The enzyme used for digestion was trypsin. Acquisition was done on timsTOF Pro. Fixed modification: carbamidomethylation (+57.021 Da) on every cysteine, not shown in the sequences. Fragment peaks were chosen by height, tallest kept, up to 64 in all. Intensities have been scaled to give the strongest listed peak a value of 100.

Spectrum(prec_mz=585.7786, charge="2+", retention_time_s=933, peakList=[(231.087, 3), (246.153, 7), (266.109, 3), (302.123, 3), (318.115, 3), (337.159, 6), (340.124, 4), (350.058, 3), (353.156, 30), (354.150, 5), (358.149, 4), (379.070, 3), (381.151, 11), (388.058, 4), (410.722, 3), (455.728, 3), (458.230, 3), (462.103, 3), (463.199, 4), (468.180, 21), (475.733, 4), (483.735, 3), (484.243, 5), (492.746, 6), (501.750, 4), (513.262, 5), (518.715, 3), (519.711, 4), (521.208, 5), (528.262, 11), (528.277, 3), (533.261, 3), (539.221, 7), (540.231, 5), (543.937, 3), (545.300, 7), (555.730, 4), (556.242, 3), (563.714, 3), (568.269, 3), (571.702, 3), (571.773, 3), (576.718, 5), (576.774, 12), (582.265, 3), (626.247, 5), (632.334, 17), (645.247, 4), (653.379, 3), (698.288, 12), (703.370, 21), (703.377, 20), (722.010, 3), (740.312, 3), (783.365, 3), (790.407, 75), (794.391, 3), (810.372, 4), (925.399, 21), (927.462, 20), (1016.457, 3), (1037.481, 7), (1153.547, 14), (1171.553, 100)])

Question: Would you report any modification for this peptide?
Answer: No modification to report.

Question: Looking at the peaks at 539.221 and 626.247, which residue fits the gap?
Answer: They sit 87.026 apart, and that matches serine (S) (residue mass 87.032).

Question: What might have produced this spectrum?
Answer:
#1 DAGHSASALDAR (prob. 99%)

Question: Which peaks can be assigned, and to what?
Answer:
246.153 → y2
545.300 → y5
632.334 → y6
703.370 → y7
790.407 → y8
927.462 → y9
492.746 → y10++
528.262 → y11++
381.151 → b4
468.180 → b5
539.221 → b6
626.247 → b7
810.372 → b9
925.399 → b10
463.199 → b10++
528.277 → y5-NH3
455.728 → y9-NH3++
483.735 → y10-H2O++
521.208 → b6-H2O
353.156 → a4
576.774 → p-H2O++

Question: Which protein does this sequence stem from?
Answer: ABC transporter ATP-binding protein (CCNA_01985, A0A0H3CAU5), residues 71 to 82.

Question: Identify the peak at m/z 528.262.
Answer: m/z 528.262 is due to y11++, that is, the last 11 residues (AGHSASALDAR), charge 2+.

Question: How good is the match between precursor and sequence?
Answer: Referenced to the computed m/z of 585.7785, the error is +0.1 ppm.

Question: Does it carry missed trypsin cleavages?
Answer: No site was missed.